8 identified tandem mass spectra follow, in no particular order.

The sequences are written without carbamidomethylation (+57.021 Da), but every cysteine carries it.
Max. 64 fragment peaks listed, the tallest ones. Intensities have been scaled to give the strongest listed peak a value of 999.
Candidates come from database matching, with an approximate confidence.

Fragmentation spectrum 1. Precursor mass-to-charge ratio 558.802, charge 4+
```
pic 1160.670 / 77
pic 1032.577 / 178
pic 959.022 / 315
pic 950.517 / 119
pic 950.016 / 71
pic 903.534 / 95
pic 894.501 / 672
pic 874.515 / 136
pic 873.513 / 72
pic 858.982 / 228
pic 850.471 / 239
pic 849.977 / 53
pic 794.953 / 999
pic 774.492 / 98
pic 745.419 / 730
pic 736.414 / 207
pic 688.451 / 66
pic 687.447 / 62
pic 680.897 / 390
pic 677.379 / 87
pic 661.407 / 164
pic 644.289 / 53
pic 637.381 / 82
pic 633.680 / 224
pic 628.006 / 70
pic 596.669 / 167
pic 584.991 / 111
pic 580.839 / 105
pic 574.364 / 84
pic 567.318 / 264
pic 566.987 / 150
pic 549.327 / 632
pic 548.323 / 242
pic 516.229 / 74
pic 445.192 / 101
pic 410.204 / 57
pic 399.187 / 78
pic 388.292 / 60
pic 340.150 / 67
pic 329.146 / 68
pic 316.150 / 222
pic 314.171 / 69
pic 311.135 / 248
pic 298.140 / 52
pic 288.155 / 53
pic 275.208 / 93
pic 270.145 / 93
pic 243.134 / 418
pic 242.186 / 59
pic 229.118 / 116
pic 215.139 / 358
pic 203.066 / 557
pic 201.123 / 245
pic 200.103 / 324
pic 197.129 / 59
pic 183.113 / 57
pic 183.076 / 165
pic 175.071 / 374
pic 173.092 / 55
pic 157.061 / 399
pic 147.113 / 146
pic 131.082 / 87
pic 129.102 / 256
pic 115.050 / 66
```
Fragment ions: y1 (147.113); y2 (275.208); y3 (388.292); y4 (548.323); y5 (661.407); y6 (774.492); y7 (903.534); y8 (1032.577); y9 (1160.670); y9²⁺ (580.839); y10²⁺ (637.381); y11²⁺ (680.897); y12²⁺ (745.419); y13²⁺ (794.953); y14²⁺ (858.982); y15²⁺ (894.501); y15³⁺ (596.669); y16²⁺ (959.022); y17³⁺ (677.379); b2 (203.066); b3 (316.150); b4 (445.192); b5 (516.229); b6 (644.289); y1-H2O (129.102); y12-H2O²⁺ (736.414); y14-H2O²⁺ (849.977); y14-NH3²⁺ (850.471); y16-H2O²⁺ (950.016); y16-NH3²⁺ (950.517); b3-H2O (298.140); a2 (175.071); a3 (288.155); internal SL-H2O (183.113); internal AQ (200.103); internal SL (201.123); internal LE-CO (215.139); internal DL (229.118); internal LK (242.186); internal LE (243.134); internal EAQ-H2O (311.135); internal LEA (314.171); internal EAQ (329.146)
Sequence: SDLEAQVESLKEELLCLKK
Reliability: 99%
PTMs: only the fixed ones
Molecular formula: C96H166N24O34S
Intensity explained: 76%

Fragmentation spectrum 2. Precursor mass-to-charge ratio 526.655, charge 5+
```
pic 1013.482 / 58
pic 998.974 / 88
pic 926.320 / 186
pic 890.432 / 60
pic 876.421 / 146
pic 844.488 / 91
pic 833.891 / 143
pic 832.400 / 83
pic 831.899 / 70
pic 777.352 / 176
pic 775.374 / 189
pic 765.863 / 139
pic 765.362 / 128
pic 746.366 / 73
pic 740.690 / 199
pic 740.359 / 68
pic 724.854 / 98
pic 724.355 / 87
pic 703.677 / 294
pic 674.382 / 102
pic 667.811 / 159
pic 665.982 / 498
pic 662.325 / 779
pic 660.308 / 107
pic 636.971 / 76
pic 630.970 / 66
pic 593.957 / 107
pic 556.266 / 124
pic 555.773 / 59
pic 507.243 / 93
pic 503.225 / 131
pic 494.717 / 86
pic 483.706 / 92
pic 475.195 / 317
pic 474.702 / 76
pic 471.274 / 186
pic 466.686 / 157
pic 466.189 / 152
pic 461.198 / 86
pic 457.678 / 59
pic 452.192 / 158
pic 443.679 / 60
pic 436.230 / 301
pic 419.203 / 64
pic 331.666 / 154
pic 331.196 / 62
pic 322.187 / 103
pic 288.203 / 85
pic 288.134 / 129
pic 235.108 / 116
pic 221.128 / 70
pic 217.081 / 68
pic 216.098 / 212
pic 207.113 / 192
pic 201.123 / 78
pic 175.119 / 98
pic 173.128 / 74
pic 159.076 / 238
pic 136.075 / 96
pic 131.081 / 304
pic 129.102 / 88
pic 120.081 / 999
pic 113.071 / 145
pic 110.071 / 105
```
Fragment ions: y1 (175.119); y2 (322.187); y3 (436.230); y5 (662.325); y5²⁺ (331.666); y6 (777.352); y7 (876.421); y8 (1013.482); y8²⁺ (507.243); y12²⁺ (765.362); y13²⁺ (833.891); y13³⁺ (556.266); y14²⁺ (890.432); y14³⁺ (593.957); y15³⁺ (636.971); y16³⁺ (665.982); y17³⁺ (703.677); y18³⁺ (746.366); y19³⁺ (775.374); b2 (159.076); y3-NH3 (419.203); b3-H2O (288.134); b5-H2O (503.225); a2 (131.081); internal LS-CO (173.128); internal LS (201.123); internal FS-CO (207.113); internal SQ (216.098); internal SE (217.081); internal FS (235.108); Imm-H (110.071); Imm-F (120.081); y12²⁺ iso1 (765.863)
Sequence: GTFSQLSELHCDKLHVDPENFR
Reliability: 99%
PTMs: only the fixed ones
Molecular formula: C114H173N33O37S
Intensity explained: 65%

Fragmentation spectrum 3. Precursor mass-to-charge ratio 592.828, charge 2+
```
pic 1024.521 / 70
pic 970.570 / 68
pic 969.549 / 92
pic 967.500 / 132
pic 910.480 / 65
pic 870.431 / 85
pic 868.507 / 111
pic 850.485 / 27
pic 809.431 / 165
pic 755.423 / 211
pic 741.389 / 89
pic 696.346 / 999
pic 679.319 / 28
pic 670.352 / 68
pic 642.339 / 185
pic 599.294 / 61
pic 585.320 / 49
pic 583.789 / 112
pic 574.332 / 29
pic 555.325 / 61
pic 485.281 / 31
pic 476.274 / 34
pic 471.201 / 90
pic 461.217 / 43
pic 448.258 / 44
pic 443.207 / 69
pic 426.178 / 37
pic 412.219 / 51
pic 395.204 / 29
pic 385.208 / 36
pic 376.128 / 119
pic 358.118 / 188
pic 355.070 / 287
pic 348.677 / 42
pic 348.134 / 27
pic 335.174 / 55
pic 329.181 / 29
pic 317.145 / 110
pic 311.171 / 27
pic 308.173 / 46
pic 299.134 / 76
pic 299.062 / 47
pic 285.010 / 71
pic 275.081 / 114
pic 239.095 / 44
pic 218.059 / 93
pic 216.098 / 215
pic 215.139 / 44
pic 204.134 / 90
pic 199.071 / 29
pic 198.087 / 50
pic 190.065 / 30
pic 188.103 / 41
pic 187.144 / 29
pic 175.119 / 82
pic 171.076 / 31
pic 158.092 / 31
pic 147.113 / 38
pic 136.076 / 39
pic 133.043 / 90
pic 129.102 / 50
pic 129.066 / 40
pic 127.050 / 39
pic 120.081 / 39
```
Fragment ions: y1 (147.113); y2 (204.134); y3 (335.174); y4 (448.258); y5 (585.320); y6 (642.339); y7 (755.423); y8 (868.507); y9 (969.549); y9²⁺ (485.281); b2 (216.098); b3 (317.145); b8 (850.485); y1-H2O (129.102); y9-H2O²⁺ (476.274); b2-H2O (198.087); b2-NH3 (199.071); b3-H2O (299.134); b4-H2O (412.219); a2 (188.103); internal LGH (308.173); internal NTL-H2O (311.171); internal NTL (329.181)
Sequence: TNTLLGHLMGK
Reliability: 99%
PTMs: none
Molecular formula: C51H89N15O15S
Intensity explained: 30%

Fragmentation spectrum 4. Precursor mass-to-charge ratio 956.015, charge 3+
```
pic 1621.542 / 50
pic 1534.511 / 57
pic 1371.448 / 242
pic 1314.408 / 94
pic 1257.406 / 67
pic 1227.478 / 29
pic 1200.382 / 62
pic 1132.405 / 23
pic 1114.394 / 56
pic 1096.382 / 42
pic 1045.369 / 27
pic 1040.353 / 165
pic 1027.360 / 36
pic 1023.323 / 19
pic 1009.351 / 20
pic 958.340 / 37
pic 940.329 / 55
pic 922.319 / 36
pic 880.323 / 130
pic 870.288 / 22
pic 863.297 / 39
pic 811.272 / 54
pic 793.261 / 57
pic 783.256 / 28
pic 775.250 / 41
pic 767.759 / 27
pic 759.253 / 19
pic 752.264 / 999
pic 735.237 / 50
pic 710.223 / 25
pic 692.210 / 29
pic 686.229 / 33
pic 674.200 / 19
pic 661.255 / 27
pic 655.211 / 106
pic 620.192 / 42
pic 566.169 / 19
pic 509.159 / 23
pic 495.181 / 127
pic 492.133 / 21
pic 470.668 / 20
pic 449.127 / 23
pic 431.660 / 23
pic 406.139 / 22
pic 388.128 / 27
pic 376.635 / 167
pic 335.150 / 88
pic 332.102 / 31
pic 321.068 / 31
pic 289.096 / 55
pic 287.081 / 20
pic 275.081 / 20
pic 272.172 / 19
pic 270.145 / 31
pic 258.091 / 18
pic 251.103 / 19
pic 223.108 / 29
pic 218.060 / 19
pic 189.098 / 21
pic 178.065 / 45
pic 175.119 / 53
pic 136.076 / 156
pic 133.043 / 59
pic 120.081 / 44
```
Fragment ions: y1 (175.119); y2 (335.150); y3 (495.181); y4 (655.211); y5 (752.264); y5²⁺ (376.635); y6 (880.323); y7 (1040.353); y8 (1200.382); y9 (1257.406); y11 (1371.448); y11²⁺ (686.229); y12 (1534.511); y12²⁺ (767.759); y13 (1621.542); b4 (406.139); b5 (566.169); b7 (710.223); b8 (811.272); b9 (958.340); b10 (1045.369); b11 (1132.405); y5-NH3 (735.237); y6-NH3 (863.297); y7-NH3 (1023.323); y12-NH3²⁺ (759.253); b4-H2O (388.128); b7-H2O (692.210); b8-H2O (793.261); b9-H2O (940.329); b10-H2O (1027.360); b11-H2O (1114.394); b12-H2O (1227.478); internal CG (218.060); internal SY-CO (223.108); internal SY (251.103); internal PC (258.091); internal GGC (275.081); internal CQ (289.096); internal CC (321.068); internal GGGC (332.102); internal CCQ (449.127); Imm-F (120.081); Imm-C(cam) (133.043); Imm-Y (136.076)
Sequence: TGSCCGSTFSSLSYGGGCCQPCCCR
Reliability: 99%
PTMs: only the fixed ones
Molecular formula: C108H168N36O42S7
Intensity explained: 85%

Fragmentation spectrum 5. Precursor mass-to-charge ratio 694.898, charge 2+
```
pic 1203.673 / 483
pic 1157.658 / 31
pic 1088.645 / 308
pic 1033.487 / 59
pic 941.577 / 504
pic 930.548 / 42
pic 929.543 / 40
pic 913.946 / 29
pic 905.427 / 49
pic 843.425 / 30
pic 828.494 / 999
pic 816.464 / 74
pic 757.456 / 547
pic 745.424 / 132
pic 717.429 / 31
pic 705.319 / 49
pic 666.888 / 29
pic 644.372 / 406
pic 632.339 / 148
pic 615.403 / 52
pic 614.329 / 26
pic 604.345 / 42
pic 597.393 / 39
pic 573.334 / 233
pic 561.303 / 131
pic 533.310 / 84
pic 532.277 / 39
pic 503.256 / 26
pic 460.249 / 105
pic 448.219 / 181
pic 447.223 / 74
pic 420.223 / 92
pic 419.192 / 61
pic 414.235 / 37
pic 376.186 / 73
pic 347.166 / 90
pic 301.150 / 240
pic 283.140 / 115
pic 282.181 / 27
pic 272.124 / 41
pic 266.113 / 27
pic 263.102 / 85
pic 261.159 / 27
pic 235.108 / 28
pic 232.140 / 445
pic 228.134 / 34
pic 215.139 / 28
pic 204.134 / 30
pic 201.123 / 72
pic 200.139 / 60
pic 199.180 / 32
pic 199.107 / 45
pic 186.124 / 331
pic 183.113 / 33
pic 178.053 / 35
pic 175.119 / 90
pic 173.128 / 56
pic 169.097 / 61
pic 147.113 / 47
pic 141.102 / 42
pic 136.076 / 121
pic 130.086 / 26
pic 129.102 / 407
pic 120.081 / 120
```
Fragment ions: y1 (175.119); y2 (232.140); y3 (347.166); y4 (460.249); y5 (573.334); y6 (644.372); y7 (757.456); y8 (828.494); y9 (941.577); y10 (1088.645); y11 (1203.673); b2 (186.124); b3 (301.150); b4 (448.219); b5 (561.303); b6 (632.339); b7 (745.424); b8 (816.464); b9 (929.543); b11 (1157.658); b2-NH3 (169.097); b3-H2O (283.140); b6-H2O (614.329); a4 (420.223); a5 (533.310); a6 (604.345); a7 (717.429); internal DF-CO (235.108); internal FL (261.159); internal DF (263.102); internal DFL (376.186); internal DFLA (447.223); Imm-F (120.081); b9 iso1 (930.548)
Sequence: GKDFLALALLDGR
Reliability: 99%
PTMs: none
Molecular formula: C63H105N17O18
Intensity explained: 79%

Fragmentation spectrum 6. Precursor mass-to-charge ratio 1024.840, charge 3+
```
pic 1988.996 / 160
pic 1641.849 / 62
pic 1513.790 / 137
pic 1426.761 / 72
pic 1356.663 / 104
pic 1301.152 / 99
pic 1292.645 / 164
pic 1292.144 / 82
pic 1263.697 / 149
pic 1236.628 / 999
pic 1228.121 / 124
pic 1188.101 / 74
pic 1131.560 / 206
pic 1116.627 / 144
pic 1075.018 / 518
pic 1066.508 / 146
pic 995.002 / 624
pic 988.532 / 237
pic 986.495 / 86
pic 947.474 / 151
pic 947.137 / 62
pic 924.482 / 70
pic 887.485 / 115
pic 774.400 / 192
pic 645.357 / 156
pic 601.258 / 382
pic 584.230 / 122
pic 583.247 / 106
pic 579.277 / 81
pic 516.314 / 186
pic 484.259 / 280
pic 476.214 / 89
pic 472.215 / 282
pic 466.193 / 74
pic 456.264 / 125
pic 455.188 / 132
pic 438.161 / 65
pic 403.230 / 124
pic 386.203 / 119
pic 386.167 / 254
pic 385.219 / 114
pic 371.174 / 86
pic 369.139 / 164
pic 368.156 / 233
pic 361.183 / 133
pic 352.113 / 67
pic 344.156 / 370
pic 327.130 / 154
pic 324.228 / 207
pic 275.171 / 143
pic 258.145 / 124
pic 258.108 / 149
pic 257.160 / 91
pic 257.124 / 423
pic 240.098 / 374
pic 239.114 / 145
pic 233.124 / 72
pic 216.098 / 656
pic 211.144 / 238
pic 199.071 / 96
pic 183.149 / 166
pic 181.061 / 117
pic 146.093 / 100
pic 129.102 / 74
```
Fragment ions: y2 (275.171); y3 (403.230); y4 (516.314); y5 (645.357); y6 (774.400); y7 (887.485); y8 (988.532); y9 (1116.627); y10 (1263.697); y11 (1426.761); y12 (1513.790); y13 (1641.849); y16 (1988.996); y16²⁺ (995.002); y17²⁺ (1075.018); y18²⁺ (1131.560); y19²⁺ (1188.101); y20²⁺ (1236.628); y21²⁺ (1301.152); b2 (216.098); b3 (344.156); b4 (472.215); b5 (601.258); b8 (924.482); y1-H2O (129.102); y2-H2O (257.160); y2-NH3 (258.145); y3-H2O (385.219); y3-NH3 (386.203); y16-NH3²⁺ (986.495); y20-NH3²⁺ (1228.121); y21-H2O²⁺ (1292.144); y21-NH3²⁺ (1292.645); y22-NH3²⁺ (1356.663); b2-NH3 (199.071); b3-NH3 (327.130); b4-NH3 (455.188); b5-H2O (583.247); b5-NH3 (584.230); b9-H2O (1066.508); internal PL-CO (183.149); internal PL (211.144); internal QE-H2O (240.098); internal QQ (257.124); internal QE (258.108); internal PLL (324.228); internal QQE-H2O (368.156); internal LCP (371.174); internal QQE (386.167); internal SYQS (466.193); internal PSYQ (476.214); internal PLLC (484.259)
Sequence: SQQQEPLLCPSYQSYFKTIEELQQK
Reliability: 99%
PTMs: only the fixed ones
Molecular formula: C136H210N34O45S
Intensity explained: 89%

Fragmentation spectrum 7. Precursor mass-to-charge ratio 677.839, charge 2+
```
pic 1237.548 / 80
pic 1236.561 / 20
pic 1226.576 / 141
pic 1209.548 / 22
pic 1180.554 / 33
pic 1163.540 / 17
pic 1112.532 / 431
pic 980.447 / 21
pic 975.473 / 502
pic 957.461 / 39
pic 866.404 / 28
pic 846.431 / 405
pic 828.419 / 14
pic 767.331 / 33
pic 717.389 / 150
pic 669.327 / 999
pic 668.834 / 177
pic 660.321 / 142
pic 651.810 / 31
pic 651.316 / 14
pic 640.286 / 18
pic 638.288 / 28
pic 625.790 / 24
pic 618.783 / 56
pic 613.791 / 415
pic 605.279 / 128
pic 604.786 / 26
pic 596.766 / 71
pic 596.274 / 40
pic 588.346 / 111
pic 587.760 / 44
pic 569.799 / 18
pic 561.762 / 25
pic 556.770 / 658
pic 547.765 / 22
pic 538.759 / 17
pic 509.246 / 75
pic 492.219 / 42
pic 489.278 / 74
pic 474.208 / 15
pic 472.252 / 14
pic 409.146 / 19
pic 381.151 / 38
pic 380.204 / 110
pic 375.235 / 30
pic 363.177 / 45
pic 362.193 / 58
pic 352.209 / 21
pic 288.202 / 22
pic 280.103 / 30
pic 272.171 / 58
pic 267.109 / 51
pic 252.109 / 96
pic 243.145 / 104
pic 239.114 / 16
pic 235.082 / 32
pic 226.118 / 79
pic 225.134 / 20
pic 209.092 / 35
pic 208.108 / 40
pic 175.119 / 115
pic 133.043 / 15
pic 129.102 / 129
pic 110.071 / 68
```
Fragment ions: y1 (175.119); y2 (288.202); y3 (375.235); y4 (489.278); y5 (588.346); y6 (717.389); y7 (846.431); y8 (975.473); y9 (1112.532); y9²⁺ (556.770); y10 (1226.576); y10²⁺ (613.791); b2 (243.145); b3 (380.204); b4 (509.246); b5 (638.288); b6 (767.331); b7 (866.404); b8 (980.447); b10 (1180.554); y4-NH3 (472.252); y7-H2O (828.419); y8-H2O (957.461); y9-H2O²⁺ (547.765); y10-NH3 (1209.548); y10-H2O²⁺ (604.786); y10-NH3²⁺ (605.279); b2-H2O (225.134); b2-NH3 (226.118); b3-H2O (362.193); b3-NH3 (363.177); b4-NH3 (492.219); b10-NH3 (1163.540); a3 (352.209); p-H2O²⁺ (668.834); p-NH3²⁺ (669.327); internal HE-CO (239.114); internal NH (252.109); internal HE (267.109); internal NHE (381.151); Imm-H (110.071)
Sequence: KNHEEEVNSLR
Reliability: 99%
PTMs: none
Molecular formula: C55H91N19O21
Intensity explained: 85%

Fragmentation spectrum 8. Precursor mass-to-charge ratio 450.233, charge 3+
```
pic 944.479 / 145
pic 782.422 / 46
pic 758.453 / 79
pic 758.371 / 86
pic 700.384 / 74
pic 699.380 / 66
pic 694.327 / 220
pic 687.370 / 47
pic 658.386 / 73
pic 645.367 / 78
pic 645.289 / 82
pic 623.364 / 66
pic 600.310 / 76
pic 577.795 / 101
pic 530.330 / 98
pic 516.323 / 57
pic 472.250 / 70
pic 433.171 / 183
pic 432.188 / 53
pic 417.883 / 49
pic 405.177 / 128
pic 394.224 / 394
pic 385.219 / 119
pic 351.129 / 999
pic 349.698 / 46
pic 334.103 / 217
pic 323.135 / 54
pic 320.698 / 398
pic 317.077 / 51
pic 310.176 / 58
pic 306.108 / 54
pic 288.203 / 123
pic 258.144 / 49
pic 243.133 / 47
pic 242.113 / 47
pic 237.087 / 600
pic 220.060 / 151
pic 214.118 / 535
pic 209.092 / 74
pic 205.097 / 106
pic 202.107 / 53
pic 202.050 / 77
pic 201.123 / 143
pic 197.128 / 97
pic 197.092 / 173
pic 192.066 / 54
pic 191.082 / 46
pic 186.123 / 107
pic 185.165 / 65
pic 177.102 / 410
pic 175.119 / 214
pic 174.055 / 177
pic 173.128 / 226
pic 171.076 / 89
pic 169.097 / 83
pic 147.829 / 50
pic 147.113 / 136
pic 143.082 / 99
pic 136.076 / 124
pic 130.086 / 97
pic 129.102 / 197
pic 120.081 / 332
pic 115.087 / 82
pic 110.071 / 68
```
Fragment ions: y1 (147.113); y3 (385.219); y4 (472.250); y5 (600.310); y6 (699.380); y9 (944.479); b2 (205.097); y1-H2O (129.102); y1-NH3 (130.086); y7-H2O (782.422); a2 (177.102); Imm-H (110.071); Imm-F (120.081)
Sequence: GFSLGSTVQSHTK
Reliability: 95%
PTMs: none
Molecular formula: C58H93N17O20
Intensity explained: 20%

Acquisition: The sample was sourced from Homo sapiens. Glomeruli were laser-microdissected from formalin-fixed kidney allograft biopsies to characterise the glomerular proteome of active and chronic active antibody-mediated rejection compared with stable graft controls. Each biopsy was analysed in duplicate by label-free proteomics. Proteolysis was carried out with trypsin. Spectra from Orbitrap Fusion Lumos.